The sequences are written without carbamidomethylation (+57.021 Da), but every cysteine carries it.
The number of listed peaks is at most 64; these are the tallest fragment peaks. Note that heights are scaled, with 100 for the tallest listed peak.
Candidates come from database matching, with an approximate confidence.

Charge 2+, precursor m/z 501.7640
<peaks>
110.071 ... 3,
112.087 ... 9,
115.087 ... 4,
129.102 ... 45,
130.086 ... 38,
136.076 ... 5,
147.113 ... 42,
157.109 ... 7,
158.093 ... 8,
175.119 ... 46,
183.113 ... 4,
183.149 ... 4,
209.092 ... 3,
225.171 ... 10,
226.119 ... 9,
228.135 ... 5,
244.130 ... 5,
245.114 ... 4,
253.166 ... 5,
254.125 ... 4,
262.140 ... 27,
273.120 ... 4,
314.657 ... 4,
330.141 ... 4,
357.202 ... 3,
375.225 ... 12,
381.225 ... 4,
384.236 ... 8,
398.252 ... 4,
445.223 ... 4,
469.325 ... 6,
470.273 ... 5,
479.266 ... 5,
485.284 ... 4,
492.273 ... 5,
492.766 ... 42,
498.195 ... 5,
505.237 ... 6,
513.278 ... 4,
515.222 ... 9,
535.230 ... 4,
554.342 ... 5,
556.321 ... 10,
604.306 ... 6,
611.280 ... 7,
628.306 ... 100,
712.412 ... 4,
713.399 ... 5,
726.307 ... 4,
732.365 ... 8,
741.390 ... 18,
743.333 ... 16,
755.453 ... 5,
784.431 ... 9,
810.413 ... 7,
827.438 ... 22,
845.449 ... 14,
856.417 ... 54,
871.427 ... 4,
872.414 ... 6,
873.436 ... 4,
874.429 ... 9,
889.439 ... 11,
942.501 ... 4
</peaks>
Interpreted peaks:
- imm R-17, 112.087
- y1-18, 129.102
- y1-17, 130.086
- y1, 147.113
- b2, 228.135
- y2-18, 244.130
- y2-17, 245.114
- y2, 262.140
- b5^2, 314.657
- y3, 375.225
- b3, 384.236
- y7^2, 445.223
- a4, 485.284
- b4, 513.278
- internal NRED, 515.222
- b5-17, 611.280
- b5, 628.306
- a6, 713.399
- b6, 741.390
- b7, 856.417
- y7-18, 871.427
- y7-17, 872.414
- y7, 889.439
First choice: INREDLDK [0.99]
PTMs: none
Elemental formula: C41H71N13O16
Calculated mass: 1001.5142 Da
Error: -0.7 ppm
Explained intensity: 56%
From protein: Signal peptide peptidase SppA, 67K type (sppA, D5REW1)
Residues: 246-253
Measured neutral mass: 1001.513 Da
Stretches of unproven order: none
Likely interfering peptide: RLQVGTGDR, charge 2, m/z 501.28; its peaks: y1 175.119, b3 398.252, y5 505.237, b5 554.342, y6 604.306, b7 712.412, y7 732.365, b8 827.438, y8 845.449

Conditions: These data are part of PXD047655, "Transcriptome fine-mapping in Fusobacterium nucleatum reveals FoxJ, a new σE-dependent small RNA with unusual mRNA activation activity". Sample source (organism): Fusobacterium nucleatum subsp. nucleatum ATCC 23726. The digesting enzyme was trypsin. These are HCD spectra acquired on Orbitrap Fusion.